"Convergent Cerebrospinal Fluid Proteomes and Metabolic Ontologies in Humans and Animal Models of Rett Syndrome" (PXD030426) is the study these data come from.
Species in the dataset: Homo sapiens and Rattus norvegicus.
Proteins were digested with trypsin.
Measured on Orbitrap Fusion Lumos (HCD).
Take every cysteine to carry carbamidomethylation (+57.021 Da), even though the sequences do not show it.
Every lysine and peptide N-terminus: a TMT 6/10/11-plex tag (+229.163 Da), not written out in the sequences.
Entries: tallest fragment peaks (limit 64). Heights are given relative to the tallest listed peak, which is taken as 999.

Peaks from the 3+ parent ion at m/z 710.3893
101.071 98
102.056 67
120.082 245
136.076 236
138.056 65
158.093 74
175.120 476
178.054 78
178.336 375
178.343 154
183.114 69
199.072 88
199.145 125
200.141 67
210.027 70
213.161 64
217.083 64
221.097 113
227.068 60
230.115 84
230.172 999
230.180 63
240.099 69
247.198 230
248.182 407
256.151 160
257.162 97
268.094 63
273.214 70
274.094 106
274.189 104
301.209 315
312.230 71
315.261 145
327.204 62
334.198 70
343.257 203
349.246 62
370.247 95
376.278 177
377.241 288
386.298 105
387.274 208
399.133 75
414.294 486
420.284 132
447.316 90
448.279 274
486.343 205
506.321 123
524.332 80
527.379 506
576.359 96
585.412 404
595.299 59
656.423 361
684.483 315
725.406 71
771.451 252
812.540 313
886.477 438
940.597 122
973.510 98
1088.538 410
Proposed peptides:
- ALLEDDSDTQQVVVLVR (confidence 90%)
Modifications: only the fixed ones
Precursor error: -5.5 ppm
Observed mass: 2128.146 Da
Order not shown by the fragments: none
Labelled peaks: Imm-Q (101.071); Imm-E (102.056); y1-NH3 (158.093); y1 (175.120); int. DT-H2O (199.072); int. VV (199.145); int. VL (213.161); int. DT (217.083); int. TQ (230.115); intact tag (230.172); y2-NH3 (257.162); a1 (273.214); y2 (274.189); b1 (301.209); int. VVL (312.230); int. QVV (327.204); y3-NH3 (370.247); a2 (386.298); y3 (387.274); b2 (414.294); y4 (486.343); b3 (527.379); y5 (585.412); b4 (656.423); y6 (684.483); b5 (771.451); y7 (812.540); b6 (886.477); y8 (940.597); b7 (973.510); b8 (1088.538)